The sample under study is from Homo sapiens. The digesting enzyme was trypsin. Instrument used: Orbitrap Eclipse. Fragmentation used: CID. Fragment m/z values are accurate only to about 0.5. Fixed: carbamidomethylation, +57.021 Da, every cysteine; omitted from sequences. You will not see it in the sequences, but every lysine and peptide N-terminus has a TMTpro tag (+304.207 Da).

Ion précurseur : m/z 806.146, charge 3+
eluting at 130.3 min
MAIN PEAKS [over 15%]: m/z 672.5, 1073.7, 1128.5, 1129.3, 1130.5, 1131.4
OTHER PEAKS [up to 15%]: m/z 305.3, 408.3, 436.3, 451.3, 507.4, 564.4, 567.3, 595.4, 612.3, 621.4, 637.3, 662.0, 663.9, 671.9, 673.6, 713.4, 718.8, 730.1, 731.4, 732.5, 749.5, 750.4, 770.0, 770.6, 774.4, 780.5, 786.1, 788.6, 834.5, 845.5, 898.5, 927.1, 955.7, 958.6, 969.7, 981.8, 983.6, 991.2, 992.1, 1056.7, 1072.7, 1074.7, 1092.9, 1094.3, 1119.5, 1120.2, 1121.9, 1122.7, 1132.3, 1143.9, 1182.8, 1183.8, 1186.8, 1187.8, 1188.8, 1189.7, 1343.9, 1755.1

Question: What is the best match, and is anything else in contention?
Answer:
1) MAPQLIDPVRLEQGIK: 0.99

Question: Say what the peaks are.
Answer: [(451.3, "y1 +K"), (564.4, "y2 +I"), (621.4, "y3 +G"), (749.5, "y4 +Q"), (1343.9, "y9"), (672.5, "y9^2+"), (730.1, "y10^2+ +D"), (955.7, "y14^2+"), (991.2, "y15^2+ +A"), (436.3, "b1 +M"), (507.4, "b2 +A"), (845.5, "b5 +PQL"), (958.6, "b6 +I"), (1073.7, "b7 +D"), (927.1, "b14^2+"), (983.6, "b15^2+ +I"), (750.4, "y4 isotope"), (1074.7, "b7 isotope")]

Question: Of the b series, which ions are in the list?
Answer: b1, b2, b5, b6, b7, b14 and b15.

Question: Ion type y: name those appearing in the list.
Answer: y1, y2, y3, y4, y9, y10, y14 and y15.

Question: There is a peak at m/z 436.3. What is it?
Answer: The signal at m/z 436.3 is annotated b1: the first residue (M), charge 1+.